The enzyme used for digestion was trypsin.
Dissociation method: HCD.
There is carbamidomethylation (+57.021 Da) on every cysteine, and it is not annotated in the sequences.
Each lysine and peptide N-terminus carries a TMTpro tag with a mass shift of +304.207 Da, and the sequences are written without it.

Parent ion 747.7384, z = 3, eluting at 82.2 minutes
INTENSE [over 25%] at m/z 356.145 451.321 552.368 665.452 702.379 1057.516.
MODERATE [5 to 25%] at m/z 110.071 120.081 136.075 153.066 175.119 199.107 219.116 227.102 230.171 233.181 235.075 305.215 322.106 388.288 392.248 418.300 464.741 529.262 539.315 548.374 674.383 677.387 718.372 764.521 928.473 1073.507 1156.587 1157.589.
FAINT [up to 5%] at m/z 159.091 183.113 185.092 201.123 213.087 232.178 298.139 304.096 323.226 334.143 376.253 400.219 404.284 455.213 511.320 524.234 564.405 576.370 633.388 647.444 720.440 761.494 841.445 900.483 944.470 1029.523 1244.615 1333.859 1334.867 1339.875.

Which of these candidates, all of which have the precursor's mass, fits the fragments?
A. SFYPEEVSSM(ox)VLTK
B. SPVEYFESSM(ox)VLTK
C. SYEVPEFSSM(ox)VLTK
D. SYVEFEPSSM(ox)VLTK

Candidate A. Matched b and y ions by option: 10 for A, 6 for B, 6 for C and 6 for D.

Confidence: very high
Fragment ions: 120.081 immonium F, 136.075 immonium Y, 199.107 int. PE-CO, 227.102 int. PE, 235.075 int. SM(ox), 304.096 int. SSM(ox)-H2O, 305.215 cleaved tag, 322.106 int. SSM(ox), 334.143 int. SM(ox)V, 356.145 int. PEE, 392.248 b1+, 451.321 y1+, 455.213 int. PEEV, 511.320 a2+, 539.315 b2+, 552.368 y2+, 647.444 y3-H2O+, 665.452 y3+, 674.383 a3+, 702.379 b3+, 764.521 y4+, 900.483 a5+, 928.473 b5+, 1029.523 a6+, 1057.516 b6+, 1156.587 b7+, 1157.589 b7+ 13C